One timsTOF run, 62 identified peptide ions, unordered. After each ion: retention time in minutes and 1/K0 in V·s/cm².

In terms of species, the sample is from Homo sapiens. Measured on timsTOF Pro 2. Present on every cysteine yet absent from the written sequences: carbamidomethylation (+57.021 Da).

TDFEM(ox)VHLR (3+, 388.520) RT 47.3 min; 1/K0 = 0.731
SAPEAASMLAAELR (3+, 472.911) RT 73.4 min; 1/K0 = 0.845
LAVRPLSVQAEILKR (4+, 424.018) RT 61.4 min; 1/K0 = 0.801
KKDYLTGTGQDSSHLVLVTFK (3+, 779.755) RT 61.3 min; 1/K0 = 0.954
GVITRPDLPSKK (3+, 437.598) RT 35.7 min; 1/K0 = 0.742
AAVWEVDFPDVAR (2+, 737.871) RT 84.1 min; 1/K0 = 1.025
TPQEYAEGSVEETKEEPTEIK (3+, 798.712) RT 52.0 min; 1/K0 = 1.028
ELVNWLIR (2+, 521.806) RT 79.9 min; 1/K0 = 0.882
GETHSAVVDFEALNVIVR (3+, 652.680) RT 83.2 min; 1/K0 = 0.958
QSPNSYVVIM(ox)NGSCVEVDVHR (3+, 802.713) RT 61.2 min; 1/K0 = 1.051
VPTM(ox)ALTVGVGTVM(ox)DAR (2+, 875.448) RT 64.2 min; 1/K0 = 1.107
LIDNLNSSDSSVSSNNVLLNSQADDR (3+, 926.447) RT 70.6 min; 1/K0 = 1.031
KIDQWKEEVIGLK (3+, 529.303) RT 57.9 min; 1/K0 = 0.855
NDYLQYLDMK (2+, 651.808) RT 74.7 min; 1/K0 = 0.972
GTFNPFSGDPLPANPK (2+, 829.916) RT 75.4 min; 1/K0 = 1.081
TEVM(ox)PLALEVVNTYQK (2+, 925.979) RT 77.6 min; 1/K0 = 1.159
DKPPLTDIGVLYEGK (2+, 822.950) RT 72.1 min; 1/K0 = 1.098
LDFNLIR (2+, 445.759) RT 71.3 min; 1/K0 = 0.828
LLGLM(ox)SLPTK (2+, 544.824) RT 67.3 min; 1/K0 = 0.909
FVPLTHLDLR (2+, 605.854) RT 66.4 min; 1/K0 = 0.972
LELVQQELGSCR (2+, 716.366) RT 60.0 min; 1/K0 = 1.011
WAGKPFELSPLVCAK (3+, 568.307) RT 72.7 min; 1/K0 = 0.905
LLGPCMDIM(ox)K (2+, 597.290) RT 59.7 min; 1/K0 = 0.941
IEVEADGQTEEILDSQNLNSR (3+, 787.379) RT 69.2 min; 1/K0 = 1.033
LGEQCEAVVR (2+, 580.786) RT 38.4 min; 1/K0 = 0.909
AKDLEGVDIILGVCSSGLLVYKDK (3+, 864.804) RT 88.5 min; 1/K0 = 1.132
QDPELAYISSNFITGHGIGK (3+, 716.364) RT 82.0 min; 1/K0 = 1.013
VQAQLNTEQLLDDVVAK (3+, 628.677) RT 84.0 min; 1/K0 = 0.902
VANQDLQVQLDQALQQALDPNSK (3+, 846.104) RT 96.6 min; 1/K0 = 0.996
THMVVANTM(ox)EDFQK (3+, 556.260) RT 41.8 min; 1/K0 = 0.866
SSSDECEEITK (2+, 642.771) RT 33.2 min; 1/K0 = 0.956
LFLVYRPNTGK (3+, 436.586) RT 56.8 min; 1/K0 = 0.804
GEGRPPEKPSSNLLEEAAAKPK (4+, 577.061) RT 42.0 min; 1/K0 = 0.938
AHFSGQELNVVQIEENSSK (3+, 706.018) RT 60.7 min; 1/K0 = 1.015
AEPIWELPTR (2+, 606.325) RT 70.7 min; 1/K0 = 0.920
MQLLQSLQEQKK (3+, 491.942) RT 54.9 min; 1/K0 = 0.821
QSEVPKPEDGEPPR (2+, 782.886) RT 33.9 min; 1/K0 = 1.019
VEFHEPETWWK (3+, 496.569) RT 65.9 min; 1/K0 = 0.803
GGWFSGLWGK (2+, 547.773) RT 83.8 min; 1/K0 = 0.875
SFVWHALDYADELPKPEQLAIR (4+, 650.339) RT 88.5 min; 1/K0 = 0.975
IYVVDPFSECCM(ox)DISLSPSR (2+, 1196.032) RT 87.9 min; 1/K0 = 1.266
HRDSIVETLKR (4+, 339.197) RT 27.1 min; 1/K0 = 0.721
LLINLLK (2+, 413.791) RT 76.1 min; 1/K0 = 0.802
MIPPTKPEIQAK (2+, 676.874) RT 42.2 min; 1/K0 = 0.999
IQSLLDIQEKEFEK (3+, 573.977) RT 68.2 min; 1/K0 = 0.871
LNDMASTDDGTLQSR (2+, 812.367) RT 44.9 min; 1/K0 = 1.069
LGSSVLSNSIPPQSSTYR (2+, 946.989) RT 61.2 min; 1/K0 = 1.141
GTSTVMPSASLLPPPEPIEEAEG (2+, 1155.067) RT 90.8 min; 1/K0 = 1.242
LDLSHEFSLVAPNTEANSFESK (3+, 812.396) RT 82.6 min; 1/K0 = 0.963
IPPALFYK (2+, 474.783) RT 61.8 min; 1/K0 = 0.849
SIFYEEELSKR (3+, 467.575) RT 55.0 min; 1/K0 = 0.797
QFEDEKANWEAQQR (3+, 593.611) RT 40.9 min; 1/K0 = 0.904
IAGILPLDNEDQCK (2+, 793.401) RT 68.5 min; 1/K0 = 1.061
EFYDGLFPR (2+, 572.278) RT 76.3 min; 1/K0 = 0.911
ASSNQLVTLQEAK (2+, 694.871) RT 50.2 min; 1/K0 = 1.002
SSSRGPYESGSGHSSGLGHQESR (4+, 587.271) RT 24.9 min; 1/K0 = 0.891
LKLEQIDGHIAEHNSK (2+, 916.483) RT 42.2 min; 1/K0 = 1.139
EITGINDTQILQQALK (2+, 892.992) RT 82.0 min; 1/K0 = 1.148
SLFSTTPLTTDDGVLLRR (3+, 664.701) RT 79.9 min; 1/K0 = 0.945
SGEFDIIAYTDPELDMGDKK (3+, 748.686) RT 85.0 min; 1/K0 = 0.970
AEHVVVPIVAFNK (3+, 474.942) RT 65.8 min; 1/K0 = 0.822
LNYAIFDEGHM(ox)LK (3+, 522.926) RT 62.6 min; 1/K0 = 0.865